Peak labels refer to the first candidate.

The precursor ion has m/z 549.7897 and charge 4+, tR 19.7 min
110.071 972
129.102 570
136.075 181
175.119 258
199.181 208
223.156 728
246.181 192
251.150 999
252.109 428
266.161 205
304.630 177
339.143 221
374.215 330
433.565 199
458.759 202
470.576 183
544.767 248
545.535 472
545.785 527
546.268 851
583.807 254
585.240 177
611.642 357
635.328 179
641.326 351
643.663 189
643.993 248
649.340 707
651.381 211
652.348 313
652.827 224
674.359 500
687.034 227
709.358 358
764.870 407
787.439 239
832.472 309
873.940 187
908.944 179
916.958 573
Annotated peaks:
* 251.150 = b2
* 110.071 = Imm-H
* 546.268 = y5
* 223.156 = a2
* 649.340 = y17³⁺
* 916.958 = y16²⁺
* 545.785 = p-NH3⁴⁺ iso1
* 674.359 = y6
* 545.535 = p-NH3⁴⁺
* 252.109 = int(NH)
* 764.870 = y13-NH3²⁺
* 709.358 = y12²⁺
* 611.642 = y16³⁺
* 641.326 = b11²⁺
* 374.215 = y3
* 175.119 = y1
* 583.807 = y10²⁺
* 787.439 = y7
* 687.034 = y18³⁺
* 651.381 = b6
* 470.576 = b12³⁺
Suggested sequence: HLISSLQNHNHQLKGDAQR
Certainty: confident, 99%
Chemical formula: C92H150N34O29 | Precursor error: -0.5 ppm | Backbone bonds with an ion: 12 of 18 | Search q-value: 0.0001 | Taxon: Homo sapiens

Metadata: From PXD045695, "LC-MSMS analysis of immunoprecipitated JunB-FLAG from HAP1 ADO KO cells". Species sampled: Homo sapiens. Experimental condition: strain: HAP1; material: cells; genotype: ADO knockout, transfected with JUNB-FLAG plasmid; health: chronic myelogenous leukemia derived cell line; treatment: non-targeting control siRNA; dose: 25 nM siRNA; medium: IMDM; extract: JUNB-FLAG immunoprecipitation (Flag-Trap), Arg-C digest. Fragmentation: HCD; instrument: Orbitrap Eclipse.